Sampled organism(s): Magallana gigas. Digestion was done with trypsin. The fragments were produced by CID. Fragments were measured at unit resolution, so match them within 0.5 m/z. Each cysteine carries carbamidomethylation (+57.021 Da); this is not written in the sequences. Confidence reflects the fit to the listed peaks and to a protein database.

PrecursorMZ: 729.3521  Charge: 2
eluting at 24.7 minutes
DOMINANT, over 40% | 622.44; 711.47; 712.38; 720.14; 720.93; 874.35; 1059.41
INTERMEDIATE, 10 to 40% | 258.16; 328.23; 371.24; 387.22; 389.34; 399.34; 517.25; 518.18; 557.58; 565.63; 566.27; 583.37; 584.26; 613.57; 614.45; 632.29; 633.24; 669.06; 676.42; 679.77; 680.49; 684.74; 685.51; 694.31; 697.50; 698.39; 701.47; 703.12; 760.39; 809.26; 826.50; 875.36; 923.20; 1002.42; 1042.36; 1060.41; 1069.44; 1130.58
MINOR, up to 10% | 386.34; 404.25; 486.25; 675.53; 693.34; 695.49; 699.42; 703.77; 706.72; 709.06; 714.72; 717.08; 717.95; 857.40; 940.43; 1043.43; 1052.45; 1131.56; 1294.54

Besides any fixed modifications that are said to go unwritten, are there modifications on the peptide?
Negative.

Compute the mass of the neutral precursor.
A neutral mass of 1456.690 Da follows from (m/z − 1.00728) × 2.

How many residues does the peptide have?
13 residues in total.

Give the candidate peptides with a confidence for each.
{"VDLAGQNQNENQK": 0.99}

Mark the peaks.
258.16 y2-NH3, 328.23 b3, 371.24 a4 or y3-H2O, 399.34 b4, 566.27 b6-H2O, 584.26 b6, 622.44 y11 2+, 632.29 y5, 633.24 y5 iso1, 679.77 y12 2+, 720.14 p-H2O 2+, 760.39 y6, 809.26 b8-NH3, 826.50 b8, 857.40 y7-NH3, 874.35 y7, 875.36 y7 iso1, 940.43 b9, 1002.42 y8, 1052.45 b10-NH3, 1059.41 y9, 1060.41 y9 iso1, 1069.44 b10, 1130.58 y10, 1131.56 y10 iso1, 1294.54 b12-NH3

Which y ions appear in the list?
y5, y6, y7, y8, y9, y10, y11 and y12.

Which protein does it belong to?
Eukaryotic translation initiation factor 4B (CGI_10015124, K1QDY6), residues 215 to 227 (not unique: other genes encoding it, 3).